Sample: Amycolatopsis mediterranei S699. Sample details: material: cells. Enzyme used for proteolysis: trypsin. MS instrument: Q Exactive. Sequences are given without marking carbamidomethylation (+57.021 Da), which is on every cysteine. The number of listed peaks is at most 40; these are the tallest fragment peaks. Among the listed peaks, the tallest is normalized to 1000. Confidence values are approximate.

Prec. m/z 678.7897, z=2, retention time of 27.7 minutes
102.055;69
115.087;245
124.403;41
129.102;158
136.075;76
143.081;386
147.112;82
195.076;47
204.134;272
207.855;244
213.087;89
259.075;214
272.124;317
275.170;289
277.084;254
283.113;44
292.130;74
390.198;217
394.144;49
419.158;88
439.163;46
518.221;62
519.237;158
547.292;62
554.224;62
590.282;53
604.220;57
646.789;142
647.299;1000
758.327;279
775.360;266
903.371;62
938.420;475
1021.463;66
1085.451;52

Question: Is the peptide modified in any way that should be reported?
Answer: Yes, specifically oxidation on M4.

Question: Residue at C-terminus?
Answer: Lysine [K].

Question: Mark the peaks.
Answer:
m/z 147.112: y1
m/z 204.134: y2
m/z 275.170: y3
m/z 390.198: y4
m/z 519.237: y5
m/z 590.282: y6
m/z 647.299: y7
m/z 775.360: y8
m/z 938.420: y9
m/z 1085.451: y10
m/z 143.081: b2
m/z 272.124: b3
m/z 419.158: b4
m/z 129.102: y1-H2O
m/z 758.327: y8-NH3
m/z 1021.463: y10-CH4SO
m/z 518.221: b5-CH4SO
m/z 115.087: a2
m/z 646.789: precursor-CH4SO^2
m/z 259.075: internal EM(ox)-H2O
m/z 277.084: internal EM(ox)
m/z 292.130: internal YQ
m/z 439.163: internal M(ox)YQ
m/z 102.055: imm(E)
m/z 136.075: imm(Y)

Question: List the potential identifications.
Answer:
#1 AAEM(ox)YQGAEDAGK: firm

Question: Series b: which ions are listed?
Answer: b2, b3 and b4.

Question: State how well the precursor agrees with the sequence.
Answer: The computed m/z is 678.7904; the error is therefore -1.1 ppm.

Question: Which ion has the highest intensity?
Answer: For m/z 647.299, the assignment is y7: the last 7 residues (GAEDAGK), charge 1+.